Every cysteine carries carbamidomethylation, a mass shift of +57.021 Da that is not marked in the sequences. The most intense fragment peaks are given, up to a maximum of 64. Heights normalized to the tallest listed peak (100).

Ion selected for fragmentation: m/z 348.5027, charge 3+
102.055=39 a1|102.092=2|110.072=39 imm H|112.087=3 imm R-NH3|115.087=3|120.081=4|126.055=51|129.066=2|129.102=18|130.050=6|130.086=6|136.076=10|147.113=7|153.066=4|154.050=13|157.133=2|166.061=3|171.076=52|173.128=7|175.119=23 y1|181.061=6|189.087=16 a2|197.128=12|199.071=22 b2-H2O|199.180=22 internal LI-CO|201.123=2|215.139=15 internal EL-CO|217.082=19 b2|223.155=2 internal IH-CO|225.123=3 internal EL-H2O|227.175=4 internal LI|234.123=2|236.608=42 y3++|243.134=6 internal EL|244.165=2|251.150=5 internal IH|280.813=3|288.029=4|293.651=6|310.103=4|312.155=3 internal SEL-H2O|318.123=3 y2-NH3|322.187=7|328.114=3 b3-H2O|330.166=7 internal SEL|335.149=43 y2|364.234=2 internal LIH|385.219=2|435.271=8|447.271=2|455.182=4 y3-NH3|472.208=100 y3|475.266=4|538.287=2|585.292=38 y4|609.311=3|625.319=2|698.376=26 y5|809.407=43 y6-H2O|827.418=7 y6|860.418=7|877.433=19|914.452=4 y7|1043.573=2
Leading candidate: ESELIHCR
Confidence: 0.70
Close rivals: ESLEIHCR (prob. 0.15)
More than one sequence is compatible with the scan.

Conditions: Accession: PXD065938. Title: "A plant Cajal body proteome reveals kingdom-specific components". Origin (species): Nicotiana benthamiana. The sample: material: leaf; extract: streptavidin-enriched biotinylated proteins; treatment: biotin labelling; method: Q Exactive HF, top7; pooled peak list. For digestion, trypsin was used. Fragment peaks have been charge-reduced to 1+ wherever their charge could be determined.